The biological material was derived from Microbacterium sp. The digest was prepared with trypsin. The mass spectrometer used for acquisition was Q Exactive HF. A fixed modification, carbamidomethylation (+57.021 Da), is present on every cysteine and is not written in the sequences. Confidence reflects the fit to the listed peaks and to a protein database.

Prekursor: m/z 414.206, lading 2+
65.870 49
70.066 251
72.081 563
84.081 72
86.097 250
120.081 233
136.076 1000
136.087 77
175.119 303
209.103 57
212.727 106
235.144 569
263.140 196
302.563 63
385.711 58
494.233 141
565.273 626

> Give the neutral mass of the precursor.
826.397 Da [(m/z − 1.00728) × 2].

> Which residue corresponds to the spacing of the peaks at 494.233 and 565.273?
The residue matching the gap of 71.040 is alanine (A), residue mass 71.037.

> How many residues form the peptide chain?
Residue count: 7.

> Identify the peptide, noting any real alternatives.
VYAFGDR (confidence 0.98)

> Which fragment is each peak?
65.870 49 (?)
70.066 251 (?)
72.081 563 (imm(V))
84.081 72 (?)
86.097 250 (?)
120.081 233 (imm(F))
136.076 1000 (imm(Y))
136.087 77 (?)
175.119 303 (y1)
209.103 57 (?)
212.727 106 (?)
235.144 569 (a2)
263.140 196 (b2)
302.563 63 (?)
385.711 58 (?)
494.233 141 (y4)
565.273 626 (y5)

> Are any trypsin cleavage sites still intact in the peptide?
Zero missed sites.